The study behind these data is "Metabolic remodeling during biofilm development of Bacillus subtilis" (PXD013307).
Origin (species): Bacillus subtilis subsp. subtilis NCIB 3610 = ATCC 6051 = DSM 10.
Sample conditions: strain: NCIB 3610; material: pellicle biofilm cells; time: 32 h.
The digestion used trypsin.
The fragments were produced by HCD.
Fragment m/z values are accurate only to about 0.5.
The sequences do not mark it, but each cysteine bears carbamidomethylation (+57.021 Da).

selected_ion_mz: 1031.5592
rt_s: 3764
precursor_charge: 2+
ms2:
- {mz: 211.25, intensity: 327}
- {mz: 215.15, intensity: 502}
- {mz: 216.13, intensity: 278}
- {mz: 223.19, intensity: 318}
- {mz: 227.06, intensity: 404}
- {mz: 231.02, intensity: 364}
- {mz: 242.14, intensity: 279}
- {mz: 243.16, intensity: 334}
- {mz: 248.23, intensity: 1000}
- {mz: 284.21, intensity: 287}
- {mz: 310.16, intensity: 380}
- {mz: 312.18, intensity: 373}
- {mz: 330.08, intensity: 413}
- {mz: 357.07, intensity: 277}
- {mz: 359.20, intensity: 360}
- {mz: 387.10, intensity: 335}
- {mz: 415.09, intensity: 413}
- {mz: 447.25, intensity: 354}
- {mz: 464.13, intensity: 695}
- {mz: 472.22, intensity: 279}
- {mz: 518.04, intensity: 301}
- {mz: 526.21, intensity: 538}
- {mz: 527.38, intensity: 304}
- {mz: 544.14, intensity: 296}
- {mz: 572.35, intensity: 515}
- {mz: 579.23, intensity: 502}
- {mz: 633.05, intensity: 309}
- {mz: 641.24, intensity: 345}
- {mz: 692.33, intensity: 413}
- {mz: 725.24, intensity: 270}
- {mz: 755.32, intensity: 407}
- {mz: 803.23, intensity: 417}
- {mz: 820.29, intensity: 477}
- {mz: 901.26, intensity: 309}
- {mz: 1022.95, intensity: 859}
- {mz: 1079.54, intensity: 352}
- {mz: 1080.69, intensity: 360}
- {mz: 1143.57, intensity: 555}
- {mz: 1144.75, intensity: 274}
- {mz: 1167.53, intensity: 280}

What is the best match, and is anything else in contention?
RLLEEFLELVQIDSETK
P(correct): 99%

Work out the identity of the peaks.
248.23 (y2), 464.13 (y4), 579.23 (y5), 692.33 (y6), 820.29 (y7), 641.24 (b5), 1143.57 (b9), 242.14 (a2), 1144.75 (b9 isotope)